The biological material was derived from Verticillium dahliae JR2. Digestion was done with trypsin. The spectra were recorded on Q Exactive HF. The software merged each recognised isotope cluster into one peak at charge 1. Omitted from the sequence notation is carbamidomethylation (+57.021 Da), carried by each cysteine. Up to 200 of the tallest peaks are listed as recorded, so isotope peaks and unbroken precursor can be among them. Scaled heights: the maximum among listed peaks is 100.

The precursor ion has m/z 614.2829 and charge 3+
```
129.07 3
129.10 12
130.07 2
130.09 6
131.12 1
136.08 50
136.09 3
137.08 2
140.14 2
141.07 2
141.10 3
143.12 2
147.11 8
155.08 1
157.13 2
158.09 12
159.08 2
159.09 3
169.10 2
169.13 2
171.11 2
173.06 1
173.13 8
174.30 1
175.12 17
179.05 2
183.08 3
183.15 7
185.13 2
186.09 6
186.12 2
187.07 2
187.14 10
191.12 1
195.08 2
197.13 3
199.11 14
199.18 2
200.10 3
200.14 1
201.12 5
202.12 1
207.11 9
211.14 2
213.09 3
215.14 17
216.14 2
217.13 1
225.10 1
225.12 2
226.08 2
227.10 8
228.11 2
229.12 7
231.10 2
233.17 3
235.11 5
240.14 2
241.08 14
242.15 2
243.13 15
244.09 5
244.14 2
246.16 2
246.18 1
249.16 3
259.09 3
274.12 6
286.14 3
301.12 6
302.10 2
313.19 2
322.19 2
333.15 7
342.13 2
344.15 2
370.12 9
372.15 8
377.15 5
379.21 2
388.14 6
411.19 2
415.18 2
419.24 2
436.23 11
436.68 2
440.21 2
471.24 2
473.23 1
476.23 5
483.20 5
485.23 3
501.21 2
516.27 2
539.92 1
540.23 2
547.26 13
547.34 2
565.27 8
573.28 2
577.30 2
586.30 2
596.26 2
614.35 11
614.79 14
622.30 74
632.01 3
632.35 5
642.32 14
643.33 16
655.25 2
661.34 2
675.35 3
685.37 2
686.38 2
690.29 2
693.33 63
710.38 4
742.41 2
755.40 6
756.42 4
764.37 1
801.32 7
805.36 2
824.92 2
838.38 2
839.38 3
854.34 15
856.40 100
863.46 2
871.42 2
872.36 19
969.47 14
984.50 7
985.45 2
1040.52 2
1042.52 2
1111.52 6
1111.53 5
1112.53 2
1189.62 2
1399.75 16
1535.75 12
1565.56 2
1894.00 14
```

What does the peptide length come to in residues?
Residues: 16.

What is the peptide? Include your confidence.
EEELGDQAIYAGENFR (secure)

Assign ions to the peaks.
  129.07 internal AG
  136.08 imm(Y)
  137.08 imm(Y) 13C
  143.12 internal LG-CO
  157.13 internal AI-CO
  158.09 y1-NH3+
  159.08 internal GE-CO
  171.11 internal LG
  173.06 internal GD
  175.12 y1+
  185.13 internal AI
  187.07 internal GE
  200.10 internal QA
  207.11 internal YA-CO
  215.14 internal EL-CO
  216.14 internal EL-CO 13C
  225.12 internal EL-H2O
  231.10 a2+
  235.11 internal YA
  241.08 b2-H2O+
  243.13 internal EL
  244.09 internal DQ
  244.14 internal EL 13C
  259.09 b2+
  286.14 internal LGD
  301.12 internal GDQ
  313.19 internal QAI
  322.19 y2+
  370.12 b3-H2O+
  372.15 internal GDQA
  388.14 b3+
  415.18 internal ELGD
  436.23 y3+
  483.20 b4-H2O+
  540.23 b5-H2O+
  547.26 y4-H2O+
  565.27 y4+
  622.30 y5+
  693.33 y6+
  801.32 b7+
  838.38 y7-H2O+
  839.38 y7-NH3+
  856.40 y7+
  872.36 b8+
  985.45 b9+
  1040.52 y9+